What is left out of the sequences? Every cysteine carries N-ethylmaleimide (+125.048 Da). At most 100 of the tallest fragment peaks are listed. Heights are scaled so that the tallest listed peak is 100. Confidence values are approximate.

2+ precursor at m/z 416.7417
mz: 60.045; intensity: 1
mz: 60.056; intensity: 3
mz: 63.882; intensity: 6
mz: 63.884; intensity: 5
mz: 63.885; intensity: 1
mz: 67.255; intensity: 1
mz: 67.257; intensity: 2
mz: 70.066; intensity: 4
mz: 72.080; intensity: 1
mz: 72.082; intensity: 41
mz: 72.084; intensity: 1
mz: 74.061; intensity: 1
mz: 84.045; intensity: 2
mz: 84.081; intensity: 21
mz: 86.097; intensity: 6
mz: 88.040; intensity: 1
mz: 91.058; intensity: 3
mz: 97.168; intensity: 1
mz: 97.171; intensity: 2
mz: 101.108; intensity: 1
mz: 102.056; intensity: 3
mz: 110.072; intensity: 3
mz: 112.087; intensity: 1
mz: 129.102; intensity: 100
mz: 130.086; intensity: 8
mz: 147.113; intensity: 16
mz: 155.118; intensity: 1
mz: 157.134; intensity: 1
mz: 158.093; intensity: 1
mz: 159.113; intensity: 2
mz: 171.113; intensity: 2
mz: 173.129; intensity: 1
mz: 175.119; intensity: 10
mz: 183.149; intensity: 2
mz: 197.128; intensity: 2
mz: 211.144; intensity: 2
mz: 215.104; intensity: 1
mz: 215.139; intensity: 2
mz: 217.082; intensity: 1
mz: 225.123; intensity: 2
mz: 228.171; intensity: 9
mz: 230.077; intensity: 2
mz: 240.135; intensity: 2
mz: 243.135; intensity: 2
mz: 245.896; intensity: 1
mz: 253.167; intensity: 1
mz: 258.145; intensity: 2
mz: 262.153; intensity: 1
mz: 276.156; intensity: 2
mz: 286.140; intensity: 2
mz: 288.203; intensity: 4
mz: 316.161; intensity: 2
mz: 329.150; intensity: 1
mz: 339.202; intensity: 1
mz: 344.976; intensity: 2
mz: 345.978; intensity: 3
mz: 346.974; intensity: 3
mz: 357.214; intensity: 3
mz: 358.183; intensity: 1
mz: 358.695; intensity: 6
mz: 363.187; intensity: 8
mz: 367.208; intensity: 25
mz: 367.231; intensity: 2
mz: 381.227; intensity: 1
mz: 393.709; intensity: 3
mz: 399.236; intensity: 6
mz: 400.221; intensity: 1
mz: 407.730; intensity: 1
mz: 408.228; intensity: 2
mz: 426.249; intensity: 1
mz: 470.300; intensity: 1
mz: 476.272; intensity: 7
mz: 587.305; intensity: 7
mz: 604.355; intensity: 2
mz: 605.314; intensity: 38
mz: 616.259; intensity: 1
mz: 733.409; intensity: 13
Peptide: VKEISEK
Confidence: uncertain
Next best: VKELSEK (uncertain)
Leucine and isoleucine cannot be told apart here.
Measured neutral mass: 831.469 Da
Fragment matches (best match): 60.045 -> S immonium, 72.082 -> V immonium, 84.045 -> E-H2O immonium, 84.081 -> K-NH3 immonium, 86.097 -> L/I immonium, 101.108 -> K immonium, 102.056 -> E immonium, 129.102 -> y1-H2O+, 130.086 -> y1-NH3+, 147.113 -> y1+, 211.144 -> b2-NH3+, 215.139 -> EI-CO internal, 217.082 -> SE internal, 225.123 -> EI-H2O internal, 228.171 -> b2+, 243.135 -> EI internal, 258.145 -> y2-H2O+, 276.156 -> y2+, 339.202 -> b3-H2O+, 357.214 -> b3+, 358.695 -> y6-NH3++, 363.187 -> y3+, 367.208 -> y6++, 408.228 -> parent-NH3++, 470.300 -> b4+, 476.272 -> y4+, 587.305 -> y5-H2O+, 605.314 -> y5+, 733.409 -> y6+

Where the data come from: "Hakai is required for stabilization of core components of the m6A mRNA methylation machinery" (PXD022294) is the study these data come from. The origin of the sample is Drosophila melanogaster. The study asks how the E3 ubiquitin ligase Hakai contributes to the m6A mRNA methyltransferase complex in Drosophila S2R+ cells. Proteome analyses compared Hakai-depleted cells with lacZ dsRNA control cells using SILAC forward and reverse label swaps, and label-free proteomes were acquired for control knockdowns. Conditions of this sample: strain: S2R+; material: cells; genotype: control knockdown (lacZ dsRNA). The sample was digested using trypsin. Instrument: Q Exactive Plus; fragmentation: HCD.